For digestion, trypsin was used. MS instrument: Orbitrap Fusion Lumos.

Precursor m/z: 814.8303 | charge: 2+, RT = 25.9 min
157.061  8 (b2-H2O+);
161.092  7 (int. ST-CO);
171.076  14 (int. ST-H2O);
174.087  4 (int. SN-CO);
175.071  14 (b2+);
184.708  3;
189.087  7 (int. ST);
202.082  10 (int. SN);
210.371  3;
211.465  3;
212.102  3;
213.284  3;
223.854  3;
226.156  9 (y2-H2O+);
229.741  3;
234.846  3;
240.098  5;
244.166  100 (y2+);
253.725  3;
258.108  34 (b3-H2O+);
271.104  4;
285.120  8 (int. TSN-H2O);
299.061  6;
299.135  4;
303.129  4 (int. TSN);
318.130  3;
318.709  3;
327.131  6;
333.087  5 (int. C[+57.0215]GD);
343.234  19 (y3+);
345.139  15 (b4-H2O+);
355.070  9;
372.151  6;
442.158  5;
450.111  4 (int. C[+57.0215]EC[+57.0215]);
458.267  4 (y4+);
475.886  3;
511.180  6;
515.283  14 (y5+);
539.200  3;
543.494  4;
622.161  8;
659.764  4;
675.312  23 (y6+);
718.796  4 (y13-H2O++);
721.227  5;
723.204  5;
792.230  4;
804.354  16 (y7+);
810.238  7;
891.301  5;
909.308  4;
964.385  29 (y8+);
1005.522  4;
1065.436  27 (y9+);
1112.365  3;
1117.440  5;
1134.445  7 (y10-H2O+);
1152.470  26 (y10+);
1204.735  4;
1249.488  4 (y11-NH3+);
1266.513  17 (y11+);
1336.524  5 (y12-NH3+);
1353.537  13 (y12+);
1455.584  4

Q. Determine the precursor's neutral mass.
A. With 1.00728 as the proton mass, (m/z − 1.00728) × 2 = 1627.646 Da.

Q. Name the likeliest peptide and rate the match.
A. SSTSNSTC[+57.0215]EC[+57.0215]GDVPK (99%)

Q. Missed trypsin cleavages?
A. No, none.

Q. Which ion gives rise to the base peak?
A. m/z 244.166 corresponds to y2+, i.e. the last 2 residues (PK), charge 1+.

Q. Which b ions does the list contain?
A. b2.

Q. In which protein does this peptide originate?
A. Adenylyl cyclase-associated protein (EHI_136150, C4M295), residues 38 to 52.